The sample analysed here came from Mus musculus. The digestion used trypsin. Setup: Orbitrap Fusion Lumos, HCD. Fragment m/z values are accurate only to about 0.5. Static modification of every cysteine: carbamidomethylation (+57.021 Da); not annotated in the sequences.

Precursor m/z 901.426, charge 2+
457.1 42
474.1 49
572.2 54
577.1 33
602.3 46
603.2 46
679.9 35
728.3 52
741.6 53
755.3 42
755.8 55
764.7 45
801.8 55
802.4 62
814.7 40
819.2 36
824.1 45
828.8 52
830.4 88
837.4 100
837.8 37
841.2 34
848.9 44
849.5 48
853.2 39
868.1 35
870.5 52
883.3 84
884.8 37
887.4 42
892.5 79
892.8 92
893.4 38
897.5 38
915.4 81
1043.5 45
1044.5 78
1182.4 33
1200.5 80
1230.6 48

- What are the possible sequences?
  KAAADDGEEPKSEPETK, confident

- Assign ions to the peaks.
  b5 (457.1), y4 (474.1), b6 (572.2), y15(2+) (801.8), y16(2+) (837.4), b9 (887.4), precursor-18(2+) (892.5), y8 (915.4), y9 (1044.5), y11 (1230.6)

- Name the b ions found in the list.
  b5, b6 and b9.